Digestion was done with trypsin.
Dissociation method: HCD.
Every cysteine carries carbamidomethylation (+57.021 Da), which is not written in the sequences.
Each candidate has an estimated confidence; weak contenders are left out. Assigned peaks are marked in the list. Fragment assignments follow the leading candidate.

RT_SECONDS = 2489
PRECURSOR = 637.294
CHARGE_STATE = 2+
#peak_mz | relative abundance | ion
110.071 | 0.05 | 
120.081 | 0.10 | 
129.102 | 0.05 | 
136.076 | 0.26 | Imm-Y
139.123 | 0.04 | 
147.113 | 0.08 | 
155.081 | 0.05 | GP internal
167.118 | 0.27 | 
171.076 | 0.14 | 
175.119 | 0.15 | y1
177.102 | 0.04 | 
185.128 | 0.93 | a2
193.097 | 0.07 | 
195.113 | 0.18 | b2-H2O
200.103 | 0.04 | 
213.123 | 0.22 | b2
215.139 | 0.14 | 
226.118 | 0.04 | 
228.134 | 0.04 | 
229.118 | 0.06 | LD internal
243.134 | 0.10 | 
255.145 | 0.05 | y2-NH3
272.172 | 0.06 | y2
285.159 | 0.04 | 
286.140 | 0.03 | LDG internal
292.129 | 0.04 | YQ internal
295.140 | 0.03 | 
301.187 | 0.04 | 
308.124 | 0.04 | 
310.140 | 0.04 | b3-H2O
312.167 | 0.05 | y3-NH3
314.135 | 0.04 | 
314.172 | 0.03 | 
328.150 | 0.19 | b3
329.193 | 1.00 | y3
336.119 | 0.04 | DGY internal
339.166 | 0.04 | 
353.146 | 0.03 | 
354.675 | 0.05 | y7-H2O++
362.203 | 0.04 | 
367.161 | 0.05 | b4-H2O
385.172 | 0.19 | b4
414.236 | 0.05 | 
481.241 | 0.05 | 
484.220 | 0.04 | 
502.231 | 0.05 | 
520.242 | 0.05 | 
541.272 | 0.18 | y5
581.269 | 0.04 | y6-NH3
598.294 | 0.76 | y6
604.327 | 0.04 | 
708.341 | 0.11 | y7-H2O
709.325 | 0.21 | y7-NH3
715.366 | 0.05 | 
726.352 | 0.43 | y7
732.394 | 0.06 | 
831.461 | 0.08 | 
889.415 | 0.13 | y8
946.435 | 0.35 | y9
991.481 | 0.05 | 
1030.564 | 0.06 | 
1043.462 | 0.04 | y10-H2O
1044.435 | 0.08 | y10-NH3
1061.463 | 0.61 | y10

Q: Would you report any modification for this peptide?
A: Yes, modified as follows: acetylation on the N-terminus.

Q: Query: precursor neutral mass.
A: Mass (neutral) 1272.573 Da, computed as (m/z − 1.00728) × 2.

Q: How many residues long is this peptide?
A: 12 residues in total.

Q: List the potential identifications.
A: {"[Acetyl]-GLDGYQGPDGPR": "99%"}

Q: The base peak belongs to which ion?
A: At m/z 329.193: y3, corresponding to the last 3 residues (GPR), charge 1+.